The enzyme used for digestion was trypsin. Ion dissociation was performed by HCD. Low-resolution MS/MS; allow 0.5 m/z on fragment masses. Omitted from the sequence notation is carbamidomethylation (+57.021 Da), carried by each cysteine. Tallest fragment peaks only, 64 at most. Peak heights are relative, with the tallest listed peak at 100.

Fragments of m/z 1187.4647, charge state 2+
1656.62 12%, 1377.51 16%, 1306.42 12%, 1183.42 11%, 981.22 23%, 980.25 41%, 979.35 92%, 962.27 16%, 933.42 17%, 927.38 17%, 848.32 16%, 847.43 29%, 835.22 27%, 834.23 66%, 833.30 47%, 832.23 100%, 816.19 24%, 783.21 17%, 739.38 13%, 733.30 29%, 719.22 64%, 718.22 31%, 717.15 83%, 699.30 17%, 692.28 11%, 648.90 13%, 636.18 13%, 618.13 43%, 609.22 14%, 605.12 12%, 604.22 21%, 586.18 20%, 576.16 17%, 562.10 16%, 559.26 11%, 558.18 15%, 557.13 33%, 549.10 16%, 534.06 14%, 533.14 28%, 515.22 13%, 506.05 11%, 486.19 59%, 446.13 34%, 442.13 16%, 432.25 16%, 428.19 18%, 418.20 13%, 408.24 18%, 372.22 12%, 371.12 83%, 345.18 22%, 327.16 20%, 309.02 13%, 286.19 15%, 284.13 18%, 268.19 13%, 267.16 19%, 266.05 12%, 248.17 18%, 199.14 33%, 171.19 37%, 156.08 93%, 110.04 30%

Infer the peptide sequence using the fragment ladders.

The precursor is at m/z 1187.4647, its charge is 2+, and its neutral mass is 2372.915 Da.

y ions in order from the C-terminus, measured from water plus a proton (19.018):
y1 156.08: +137.06 = H
y2 284.13: +128.05 = K/Q
y3 371.12: +86.99 = S
y4 486.19: +115.07 = D
y5 557.13: +70.94 = A
y6 717.15: +160.02 = C(+57.02)
y7 832.23: +115.08 = D
y8 979.35: +147.12 = F
y? 1306.42: +327.07 = residues left unassigned
y? 1377.51: +71.09 = A
The whole peptide (MH+) lies 996.41 above the last y ion, matching residues left unassigned

Here is the b series, read from the N-terminus and starting from a proton (1.007):
b2 199.14: +198.13 = a gap that may be P + T, or V + V (this step gives no order)
b3 286.19: +87.05 = S
b4 446.13: +159.94 = C(+57.02)
b5 533.14: +87.01 = S
b6 604.22: +71.08 = A
b7 719.22: +115.00 = D
b8 834.23: +115.01 = D
b? 1183.42: +349.19 = a gap that may be W + Y (this step gives no order)

b 834.23 plus y 1377.51 differs from the neutral mass plus two protons by 163.19 = Y
b 1183.42 plus y 1306.42 differs from the neutral mass plus two protons by 114.91 = D
b 1183.42 plus y 979.35 differs from the neutral mass plus two protons by 212.16 = a gap that may be D + P, or L/I + V (this step gives no order)

What the steps support is [gap 198.13]SCSADDYAD[gap 212.16]FDCADS(K/Q)H; they leave the rest open.

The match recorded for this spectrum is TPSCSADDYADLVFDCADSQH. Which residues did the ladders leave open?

198.13: TP, 198.100 by calculation
212.16: LV, 212.152 by calculation
Whole peptide: calculated 2372.916 Da, measured 2372.915.

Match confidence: very strong, 99%
Annotated peaks: 156.08 [y1], 284.13 [y2], 371.12 [y3], 486.19 [y4], 557.13 [y5], 717.15 [y6], 832.23 [y7], 979.35 [y8], 1306.42 [y11], 1377.51 [y12], 199.14 [b2], 286.19 [b3], 446.13 [b4], 533.14 [b5], 604.22 [b6], 719.22 [b7], 834.23 [b8], 1183.42 [b11], 266.05 [y2-H2O], 699.30 [y6-H2O], 962.27 [y8-NH3], 428.19 [b4-H2O], 515.22 [b5-H2O], 586.18 [b6-H2O], 816.19 [b8-H2O], 171.19 [a2], 418.20 [a4], 576.16 [a6], 110.04 [immonium H], 372.22 [y3 isotope], 558.18 [y5 isotope], 718.22 [y6 isotope], 833.30 [y7 isotope], 835.22 [b8 isotope], 980.25 [y8 isotope]